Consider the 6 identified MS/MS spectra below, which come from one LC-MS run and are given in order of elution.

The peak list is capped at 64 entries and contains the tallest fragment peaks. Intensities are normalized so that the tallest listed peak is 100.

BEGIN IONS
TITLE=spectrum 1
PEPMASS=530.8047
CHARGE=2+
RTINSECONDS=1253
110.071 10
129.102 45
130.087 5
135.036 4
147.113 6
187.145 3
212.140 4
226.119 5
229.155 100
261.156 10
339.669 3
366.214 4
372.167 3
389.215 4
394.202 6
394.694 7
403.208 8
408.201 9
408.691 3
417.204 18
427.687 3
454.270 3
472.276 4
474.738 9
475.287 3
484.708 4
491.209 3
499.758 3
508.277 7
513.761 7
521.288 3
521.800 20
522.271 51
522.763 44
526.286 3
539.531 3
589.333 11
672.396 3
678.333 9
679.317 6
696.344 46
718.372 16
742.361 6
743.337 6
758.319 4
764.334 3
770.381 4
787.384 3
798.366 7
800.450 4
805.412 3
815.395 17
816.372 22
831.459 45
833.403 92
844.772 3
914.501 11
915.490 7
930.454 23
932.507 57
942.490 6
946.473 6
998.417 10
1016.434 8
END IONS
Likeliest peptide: KTIESLQNK (0.99)
What each peak is: 129.102 is y_1-H2O; 130.087 is y_1-NH3; 147.113 is y_1; 212.140 is b_2-H2O; 261.156 is y_2; 389.215 is y_3; 454.270 is b_4-H2O; 472.276 is b_4; 521.800 is precursor-H2O++; 589.333 is y_5; 672.396 is b_6; 718.372 is y_6; 800.450 is b_7; 831.459 is y_7; 914.501 is b_8; 915.490 is y_8-NH3; 932.507 is y_8

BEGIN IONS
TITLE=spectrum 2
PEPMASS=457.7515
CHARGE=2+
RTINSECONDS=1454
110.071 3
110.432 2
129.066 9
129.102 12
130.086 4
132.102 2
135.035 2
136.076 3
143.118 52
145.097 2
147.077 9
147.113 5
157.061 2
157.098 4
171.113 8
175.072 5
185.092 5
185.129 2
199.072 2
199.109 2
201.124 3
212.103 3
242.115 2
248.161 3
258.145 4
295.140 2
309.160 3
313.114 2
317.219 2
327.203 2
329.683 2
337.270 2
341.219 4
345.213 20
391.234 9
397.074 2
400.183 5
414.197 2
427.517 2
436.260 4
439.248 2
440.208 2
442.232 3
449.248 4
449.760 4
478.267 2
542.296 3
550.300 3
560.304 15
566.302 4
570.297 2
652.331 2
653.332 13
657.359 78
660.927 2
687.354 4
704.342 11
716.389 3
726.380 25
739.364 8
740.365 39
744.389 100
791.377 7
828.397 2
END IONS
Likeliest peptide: GISPTNPTK (0.99)
What each peak is: 129.102 is y_1-H2O; 130.086 is y_1-NH3; 143.118 is a_2; 147.113 is y_1; 157.098 is internal-SP-CO; 171.113 is b_2; 185.092 is internal-SP; 199.109 is internal-PT; 201.124 is internal-IS; 212.103 is internal-NP; 248.161 is y_2; 258.145 is b_3; 327.203 is y_3-H2O; 345.213 is y_3; 400.183 is internal-SPTN; 414.197 is internal-TNPT; 442.232 is y_4-NH3; 542.296 is y_5-H2O; 560.304 is y_5; 657.359 is y_6; 726.380 is y_7-H2O; 744.389 is y_7

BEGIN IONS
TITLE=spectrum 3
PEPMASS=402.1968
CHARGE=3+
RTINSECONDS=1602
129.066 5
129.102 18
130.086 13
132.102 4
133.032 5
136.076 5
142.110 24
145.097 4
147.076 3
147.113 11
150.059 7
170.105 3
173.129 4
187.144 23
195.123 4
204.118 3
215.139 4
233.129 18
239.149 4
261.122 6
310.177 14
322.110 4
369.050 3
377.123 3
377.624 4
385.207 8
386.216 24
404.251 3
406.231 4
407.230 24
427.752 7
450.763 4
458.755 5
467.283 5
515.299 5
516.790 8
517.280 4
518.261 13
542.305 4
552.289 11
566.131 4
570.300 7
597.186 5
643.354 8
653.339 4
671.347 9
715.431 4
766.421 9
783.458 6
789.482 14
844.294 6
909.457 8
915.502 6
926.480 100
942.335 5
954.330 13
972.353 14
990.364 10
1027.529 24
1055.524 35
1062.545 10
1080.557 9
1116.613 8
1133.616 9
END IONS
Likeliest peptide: RQRLQEDEM (0.85)
What each peak is: 150.059 is y_1; 406.231 is b_6++; 909.457 is b_7-NH3; 926.480 is b_7; 1027.529 is a_8; 1055.524 is b_8

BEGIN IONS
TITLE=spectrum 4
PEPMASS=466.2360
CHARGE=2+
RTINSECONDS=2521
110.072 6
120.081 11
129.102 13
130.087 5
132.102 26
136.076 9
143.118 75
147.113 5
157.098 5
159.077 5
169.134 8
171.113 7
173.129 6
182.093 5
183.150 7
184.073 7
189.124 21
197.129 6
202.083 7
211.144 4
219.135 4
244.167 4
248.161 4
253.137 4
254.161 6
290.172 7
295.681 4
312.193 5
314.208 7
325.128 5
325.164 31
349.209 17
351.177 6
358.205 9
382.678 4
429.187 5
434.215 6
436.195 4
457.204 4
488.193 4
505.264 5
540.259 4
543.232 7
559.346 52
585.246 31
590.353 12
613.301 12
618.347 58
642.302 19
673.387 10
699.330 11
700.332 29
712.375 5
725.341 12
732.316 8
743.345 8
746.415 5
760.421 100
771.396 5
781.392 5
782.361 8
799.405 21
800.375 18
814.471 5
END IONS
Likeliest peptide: YQHGGVTGL (0.99)
What each peak is: 110.072 is immonium H; 132.102 is y_1; 136.076 is immonium Y; 171.113 is y_2-H2O; 189.124 is y_2; 290.172 is y_3; 429.187 is b_3; 543.232 is b_5; 642.302 is b_6; 725.341 is b_7-H2O; 743.345 is b_7; 782.361 is b_8-H2O; 800.375 is b_8

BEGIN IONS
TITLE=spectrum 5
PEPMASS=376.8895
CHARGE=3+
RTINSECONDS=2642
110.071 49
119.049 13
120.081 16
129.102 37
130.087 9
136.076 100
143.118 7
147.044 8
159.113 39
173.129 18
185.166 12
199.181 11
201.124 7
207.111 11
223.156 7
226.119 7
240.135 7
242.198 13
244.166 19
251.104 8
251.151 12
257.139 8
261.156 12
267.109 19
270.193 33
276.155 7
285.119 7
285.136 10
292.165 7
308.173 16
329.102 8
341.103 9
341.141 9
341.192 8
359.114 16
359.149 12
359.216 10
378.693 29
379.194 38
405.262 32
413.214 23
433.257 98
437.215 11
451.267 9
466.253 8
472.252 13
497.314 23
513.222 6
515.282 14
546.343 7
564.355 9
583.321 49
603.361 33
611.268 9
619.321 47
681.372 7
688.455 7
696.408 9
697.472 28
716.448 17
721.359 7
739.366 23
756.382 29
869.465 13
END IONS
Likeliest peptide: RIYLGLHEK (0.99)
What each peak is: 110.071 is immonium H; 129.102 is y_1-H2O; 130.087 is y_1-NH3; 136.076 is immonium Y; 207.111 is y_3++; 223.156 is internal-LH-CO; 242.198 is a_2; 251.151 is internal-LH; 267.109 is internal-HE; 270.193 is b_2; 276.155 is y_2; 292.165 is y_5++; 308.173 is internal-GLH; 405.262 is a_3; 413.214 is y_3; 433.257 is b_3; 437.215 is internal-GLHE; 546.343 is b_4; 583.321 is y_5; 603.361 is b_5; 688.455 is a_6; 696.408 is y_6; 716.448 is b_6

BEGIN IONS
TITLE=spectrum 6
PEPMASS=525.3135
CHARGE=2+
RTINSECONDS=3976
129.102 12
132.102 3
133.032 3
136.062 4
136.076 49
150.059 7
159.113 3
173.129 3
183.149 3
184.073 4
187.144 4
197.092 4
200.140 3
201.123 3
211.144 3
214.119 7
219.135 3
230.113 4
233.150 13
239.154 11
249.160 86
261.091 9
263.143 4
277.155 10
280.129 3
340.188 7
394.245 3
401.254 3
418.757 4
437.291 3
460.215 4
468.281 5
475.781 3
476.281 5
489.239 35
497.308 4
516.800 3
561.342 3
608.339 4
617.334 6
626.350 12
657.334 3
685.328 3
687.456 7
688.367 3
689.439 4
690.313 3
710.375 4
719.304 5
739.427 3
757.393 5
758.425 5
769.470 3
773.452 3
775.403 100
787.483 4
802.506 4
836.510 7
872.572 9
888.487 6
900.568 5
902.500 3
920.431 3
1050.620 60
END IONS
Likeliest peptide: VNFKGKLIM (0.90)
What each peak is: 150.059 is y_1; 197.092 is b_2-NH3; 214.119 is b_2; 263.143 is y_2; 394.245 is b_7++; 418.757 is y_7++; 475.781 is y_8++; 516.800 is precursor-NH3++; 561.342 is y_5; 689.439 is y_6; 769.470 is b_7-H2O; 787.483 is b_7; 836.510 is y_7; 872.572 is a_8; 900.568 is b_8

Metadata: Material from Homo sapiens was analysed. Recorded for this sample: material: primary tumor tissue (colon); clinical group: gastrointestinal stromal tumor; extract: HLA class I peptides (W6/32 immunoprecipitation). Enzyme: none (no digestion step). Instrument = Orbitrap Ascend.